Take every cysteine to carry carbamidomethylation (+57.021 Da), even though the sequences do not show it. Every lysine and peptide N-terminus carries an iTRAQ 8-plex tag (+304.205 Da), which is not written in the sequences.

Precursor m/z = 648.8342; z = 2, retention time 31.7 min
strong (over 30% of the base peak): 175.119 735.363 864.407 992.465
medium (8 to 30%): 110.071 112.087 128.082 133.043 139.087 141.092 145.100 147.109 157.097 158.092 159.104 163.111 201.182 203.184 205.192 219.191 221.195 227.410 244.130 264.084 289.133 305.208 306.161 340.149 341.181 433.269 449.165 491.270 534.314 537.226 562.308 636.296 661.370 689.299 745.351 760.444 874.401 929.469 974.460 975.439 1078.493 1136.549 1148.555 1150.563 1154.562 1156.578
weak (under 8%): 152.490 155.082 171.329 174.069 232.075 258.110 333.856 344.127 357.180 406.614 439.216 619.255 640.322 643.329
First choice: QEVVACMR [firm, 99%]
Mods: only the fixed ones | Chemical formula: C46[13C]7H93N16[15N]O16S2 | Calculated mass: 1295.6633 Da | Precursor error: -7.3 ppm | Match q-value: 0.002 | Protein's organism: Capra hircus | Observed mass: 1295.654 Da | Order taken from the database: A5-C6
Annotated peaks: 112.09 -> imm(R-NH3); 133.04 -> imm(C(cam)); 158.09 -> y1-NH3+; 175.12 -> y1+; 289.13 -> y2-NH3+; 306.16 -> y2+; 433.27 -> b1+; 449.17 -> y3-NH3+; 534.31 -> a2+; 537.23 -> y4+; 562.31 -> b2+; 636.30 -> y5+; 640.32 -> p-NH3++; 661.37 -> b3+; 735.36 -> y6+; 760.44 -> b4+; 864.41 -> y7+

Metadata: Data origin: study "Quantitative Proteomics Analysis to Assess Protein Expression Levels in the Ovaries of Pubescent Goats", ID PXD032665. Sample source (organism): Capra hircus. Peptides were generated by digestion with trypsin. The peptides were measured on Q Exactive HF.